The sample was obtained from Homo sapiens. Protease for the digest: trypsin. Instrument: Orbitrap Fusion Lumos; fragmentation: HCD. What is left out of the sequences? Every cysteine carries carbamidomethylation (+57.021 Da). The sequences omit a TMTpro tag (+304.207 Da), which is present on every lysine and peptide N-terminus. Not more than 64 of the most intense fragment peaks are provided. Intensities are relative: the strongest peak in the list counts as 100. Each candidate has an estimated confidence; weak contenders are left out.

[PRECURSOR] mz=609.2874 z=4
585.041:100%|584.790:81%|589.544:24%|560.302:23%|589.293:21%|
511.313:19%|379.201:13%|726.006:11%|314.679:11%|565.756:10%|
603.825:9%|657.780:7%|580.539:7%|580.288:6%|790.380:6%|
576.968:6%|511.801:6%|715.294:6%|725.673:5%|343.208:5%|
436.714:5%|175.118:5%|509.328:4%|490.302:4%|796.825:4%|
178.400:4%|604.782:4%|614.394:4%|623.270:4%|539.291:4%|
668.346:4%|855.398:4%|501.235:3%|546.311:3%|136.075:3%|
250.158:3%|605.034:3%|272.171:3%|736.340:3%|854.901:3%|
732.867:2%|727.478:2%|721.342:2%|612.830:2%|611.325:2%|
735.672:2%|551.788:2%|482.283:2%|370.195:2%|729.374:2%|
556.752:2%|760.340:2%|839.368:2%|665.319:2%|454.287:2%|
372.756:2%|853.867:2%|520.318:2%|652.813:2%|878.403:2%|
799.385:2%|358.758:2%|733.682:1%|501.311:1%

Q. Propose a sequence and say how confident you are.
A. RGLLYDS[+79.9663]DEEDEERPAR - confident

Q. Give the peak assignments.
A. y1 175.118, y3 343.208, y4++ 250.158, y5++ 314.679, y6++ 379.201, y7++ 436.714, y8++ 501.235, y9++ 565.756, y10++ 623.270, b4++ 372.756, b5++ 454.287, b6++ 511.801, b8++ 652.813, b11++ 839.368, y4-NH3 482.283, y5-NH3 611.325, y6-H2O++ 370.195, y7-NH3 855.398, y9-H2O++ 556.752, y11-H3PO4++ 657.780, y12-H3PO4++ 715.294, y13-H3PO4++ 796.825, b2-NH3 501.311, b3-NH3 614.394, b4-NH3 727.478, b7-H3PO4++ 546.311, b8-H3PO4++ 603.825, b9-H3PO4++ 668.346, b10-H3PO4++ 732.867, b11-H3PO4++ 790.380, b12-H3PO4++ 854.901, p-H3PO4++++ 584.790, p-H2O++++ 604.782, p-NH3++++ 605.034, Imm-Y 136.075, p-H3PO4++++ isotope 585.041

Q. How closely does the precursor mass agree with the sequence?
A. The error is +2.9 ppm relative to the theoretical m/z of 609.2856.